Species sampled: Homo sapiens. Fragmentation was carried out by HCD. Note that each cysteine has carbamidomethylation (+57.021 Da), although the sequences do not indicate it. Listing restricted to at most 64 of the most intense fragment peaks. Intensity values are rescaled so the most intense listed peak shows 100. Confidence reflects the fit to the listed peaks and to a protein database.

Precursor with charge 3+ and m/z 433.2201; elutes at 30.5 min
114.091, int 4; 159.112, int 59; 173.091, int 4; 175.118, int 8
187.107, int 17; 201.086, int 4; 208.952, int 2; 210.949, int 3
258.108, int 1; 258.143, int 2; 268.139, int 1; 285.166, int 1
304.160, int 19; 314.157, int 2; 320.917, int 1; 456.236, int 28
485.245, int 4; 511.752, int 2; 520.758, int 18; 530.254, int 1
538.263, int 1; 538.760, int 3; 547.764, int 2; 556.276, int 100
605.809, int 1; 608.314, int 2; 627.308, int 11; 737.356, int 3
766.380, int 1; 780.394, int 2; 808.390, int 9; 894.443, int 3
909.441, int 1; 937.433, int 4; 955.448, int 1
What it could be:
1. SVAEGARPPEER: 99%
Modified residues: none | Molecular formula: C53H88N18O20 | Calculated mass: 1296.6422 Da | Matched intensity: 87% | Cleavages seen: 8 of 11 | Protein: Matrilin-4 (MATN4, O95460) | Taxon: Homo sapiens | Precursor neutral mass: 1296.638 Da | Residues the ladder does not order: G5-R7, P9-E10
Matched peaks:
a2 159.112
internal AE-CO 173.091
y1 175.118
b2 187.107
internal AE 201.086
internal AEG 258.108
b3 258.143
internal GAR 285.166
y2 304.160
y5++ 314.157
y8++ 456.236
y9-H2O++ 511.752
y9++ 520.758
y4 530.254
y10-NH3++ 547.764
y10++ 556.276
y11++ 605.809
y5 627.308
y6-NH3 766.380
y8-NH3 894.443